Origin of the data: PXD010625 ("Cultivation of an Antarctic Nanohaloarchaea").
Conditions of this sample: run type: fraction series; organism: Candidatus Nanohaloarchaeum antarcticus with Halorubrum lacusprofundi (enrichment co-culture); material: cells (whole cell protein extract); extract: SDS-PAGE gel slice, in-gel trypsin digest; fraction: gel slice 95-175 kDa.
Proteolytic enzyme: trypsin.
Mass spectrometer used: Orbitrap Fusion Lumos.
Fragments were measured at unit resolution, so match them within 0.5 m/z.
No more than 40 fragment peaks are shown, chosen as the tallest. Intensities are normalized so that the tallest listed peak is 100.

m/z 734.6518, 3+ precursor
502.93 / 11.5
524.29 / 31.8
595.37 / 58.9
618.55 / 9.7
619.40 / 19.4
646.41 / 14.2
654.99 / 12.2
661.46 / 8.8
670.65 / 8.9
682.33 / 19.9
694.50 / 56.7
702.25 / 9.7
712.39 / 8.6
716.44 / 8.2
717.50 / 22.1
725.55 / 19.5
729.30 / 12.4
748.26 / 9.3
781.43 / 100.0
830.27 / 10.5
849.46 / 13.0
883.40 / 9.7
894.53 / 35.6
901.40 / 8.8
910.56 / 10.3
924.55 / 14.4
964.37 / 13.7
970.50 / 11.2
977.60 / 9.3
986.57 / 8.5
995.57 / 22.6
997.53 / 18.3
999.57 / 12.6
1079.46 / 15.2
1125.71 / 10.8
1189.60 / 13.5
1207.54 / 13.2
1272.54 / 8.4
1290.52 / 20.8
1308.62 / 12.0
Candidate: ASGSSGN[+0.9840]GETDDQTLSVAYEGR (high)
Mods: deamidation on N7 | Chemical formula: C87H136N26O41 | Mass error: -0.9 ppm | Share of listed intensity explained: 59% | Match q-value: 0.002 | Precursor neutral mass: 2200.934 Da | Order not shown by the fragments: A1-G8, Y19-R22
Fragment matches: y4 at 524.29, y5 at 595.37, b8 at 619.40, b14++ at 654.99, y6 at 694.50, b9 at 748.26, y7 at 781.43, b10 at 849.46, y8 at 894.53, b11 at 964.37, y9 at 995.57, b12 at 1079.46, b13 at 1207.54, b14-H2O at 1290.52, b14 at 1308.62